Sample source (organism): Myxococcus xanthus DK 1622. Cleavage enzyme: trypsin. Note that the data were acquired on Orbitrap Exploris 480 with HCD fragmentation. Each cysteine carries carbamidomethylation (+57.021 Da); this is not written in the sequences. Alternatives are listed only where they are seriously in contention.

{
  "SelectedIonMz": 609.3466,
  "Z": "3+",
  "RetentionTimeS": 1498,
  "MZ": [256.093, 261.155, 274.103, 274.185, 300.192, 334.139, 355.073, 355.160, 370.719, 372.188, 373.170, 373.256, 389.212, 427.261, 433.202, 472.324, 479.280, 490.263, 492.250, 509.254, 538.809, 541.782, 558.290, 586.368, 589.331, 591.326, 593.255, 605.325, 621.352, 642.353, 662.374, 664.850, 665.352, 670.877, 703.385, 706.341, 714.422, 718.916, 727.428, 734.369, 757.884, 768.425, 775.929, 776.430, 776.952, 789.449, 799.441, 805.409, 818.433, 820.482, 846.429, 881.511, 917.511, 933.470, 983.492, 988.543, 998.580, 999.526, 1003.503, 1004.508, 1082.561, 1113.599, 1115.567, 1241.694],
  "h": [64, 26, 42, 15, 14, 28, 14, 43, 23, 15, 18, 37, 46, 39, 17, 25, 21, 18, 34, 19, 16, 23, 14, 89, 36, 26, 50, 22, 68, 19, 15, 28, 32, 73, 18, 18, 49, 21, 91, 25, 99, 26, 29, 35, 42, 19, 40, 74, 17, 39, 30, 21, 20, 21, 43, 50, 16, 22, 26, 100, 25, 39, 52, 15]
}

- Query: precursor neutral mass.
  1825.018 Da, which is the difference m/z − 1.00728 multiplied by 3.

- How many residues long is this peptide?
  It has 17 residues.

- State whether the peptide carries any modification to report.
  No, there is none to report.

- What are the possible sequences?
  * DASVLVKDGNLQNVVVR 90%

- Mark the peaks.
  727.43 (y(13)^2); 586.37 (y(5)); 670.88 (y(12)^2); 621.35 (y(11)^2); 256.09 (b(3)-H2O); 714.42 (y(6)); 355.16 (b(4)-H2O); 776.95 (y(14)^2); 274.10 (b(3)); 820.48 (y(15)^2); 1113.60 (y(10)); 373.26 (y(3)); 472.32 (y(4)); 999.53 (b(10)); 718.92 (y(13)-NH3^2); 373.17 (b(4)); 998.58 (y(9)); 1241.69 (y(11)); 662.37 (y(12)-NH3^2); 274.19 (y(2)); 300.19 (internal-SVL)
Probably co-isolated: VLKDEGYIGEFVVHEQTVQNK/4 at m/z 608.82, with 261.16 (y(2)); 389.21 (y(3)); 589.33 (y(5)); 805.41 (b(7)); 846.43 (y(7)); 983.49 (y(8)); 1082.56 (y(9))